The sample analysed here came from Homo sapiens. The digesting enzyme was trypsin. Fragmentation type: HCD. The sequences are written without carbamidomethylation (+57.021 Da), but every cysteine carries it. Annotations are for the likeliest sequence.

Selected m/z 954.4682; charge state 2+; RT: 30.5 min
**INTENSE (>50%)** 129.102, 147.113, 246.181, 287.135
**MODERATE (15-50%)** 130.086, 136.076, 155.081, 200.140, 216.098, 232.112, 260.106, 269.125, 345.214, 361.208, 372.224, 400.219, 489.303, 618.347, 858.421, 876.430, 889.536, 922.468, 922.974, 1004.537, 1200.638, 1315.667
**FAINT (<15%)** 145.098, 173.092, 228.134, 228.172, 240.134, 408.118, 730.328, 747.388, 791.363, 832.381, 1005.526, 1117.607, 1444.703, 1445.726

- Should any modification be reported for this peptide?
  Reportable modification: yes; oxidation on M7.

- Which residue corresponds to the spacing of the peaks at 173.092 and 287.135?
  The step is 114.043; asparagine (N) has residue mass 114.043 and matches it.

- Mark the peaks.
  147.113 (y1) | 246.181 (y2) | 361.208 (y3) | 489.303 (y4) | 618.347 (y5) | 747.388 (y6) | 876.430 (y7) | 1117.607 (y9) | 173.092 (b2) | 287.135 (b3) | 400.219 (b4) | 129.102 (y1-H2O) | 130.086 (y1-NH3) | 228.172 (y2-H2O) | 858.421 (y7-H2O) | 1315.667 (y11-CH4SO) | 155.081 (b2-H2O) | 269.125 (b3-H2O) | 145.098 (a2) | 372.224 (a4) | 922.468 (precursor-CH4SO++) | 200.140 (internal NL-CO) | 216.098 (internal TN) | 228.134 (internal NL) | 922.974 (precursor-CH4SO++ isotope)

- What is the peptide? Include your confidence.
  ATNLEDM(+15.99)LKEEEKDVK
Confidence in the match: 99%